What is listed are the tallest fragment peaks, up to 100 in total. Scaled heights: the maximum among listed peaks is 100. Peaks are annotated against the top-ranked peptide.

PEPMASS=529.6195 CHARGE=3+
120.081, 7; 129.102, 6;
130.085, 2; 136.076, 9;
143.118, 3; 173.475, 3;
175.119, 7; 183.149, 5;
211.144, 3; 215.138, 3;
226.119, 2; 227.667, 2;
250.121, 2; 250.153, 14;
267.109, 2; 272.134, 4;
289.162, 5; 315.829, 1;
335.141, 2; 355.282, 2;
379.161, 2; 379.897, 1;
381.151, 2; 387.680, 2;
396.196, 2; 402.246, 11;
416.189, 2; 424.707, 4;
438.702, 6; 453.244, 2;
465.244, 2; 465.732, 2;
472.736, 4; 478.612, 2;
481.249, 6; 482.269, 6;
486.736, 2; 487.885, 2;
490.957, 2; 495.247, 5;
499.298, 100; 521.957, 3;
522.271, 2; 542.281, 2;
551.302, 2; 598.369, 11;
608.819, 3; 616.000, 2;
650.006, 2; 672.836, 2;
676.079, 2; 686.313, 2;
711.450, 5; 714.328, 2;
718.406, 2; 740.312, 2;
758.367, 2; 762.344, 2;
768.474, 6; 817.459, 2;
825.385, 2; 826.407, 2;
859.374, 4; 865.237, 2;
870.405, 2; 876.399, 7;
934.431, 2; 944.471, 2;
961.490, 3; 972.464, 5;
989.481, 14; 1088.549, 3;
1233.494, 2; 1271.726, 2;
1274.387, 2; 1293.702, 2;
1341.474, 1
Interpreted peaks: 120.08 [immonium F], 136.08 [immonium Y], 175.12 [y1], 183.15 [int. PL-CO], 211.14 [int. PL], 250.15 [y4 2+], 267.11 [int. HE], 272.13 [y2-NH3], 289.16 [y2], 381.15 [int. HEN], 402.25 [y3], 438.70 [b7 2+], 482.27 [y4-NH3], 486.74 [b8-NH3 2+], 495.25 [b8 2+], 499.30 [y4], 598.37 [y5], 711.45 [y6], 768.47 [y7], 859.37 [b7-NH3], 876.40 [b7], 961.49 [a8], 972.46 [b8-NH3], 989.48 [b8], 1088.55 [b9]
First choice: FKHENYGLVPLNR
Est. probability: 99%
Formula: C73H111N21O19 | Precursor error: +0.1 ppm | Share of listed intensity explained: 69% | Bond coverage: 7 of 12 | Source protein: Flavin-containing monooxygenase 3 (Fmo3, P97501) | Stretches of unproven order: F1-Y6

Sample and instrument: Source organism: Mus musculus. The protease here was trypsin. Spectra were acquired on Orbitrap Fusion.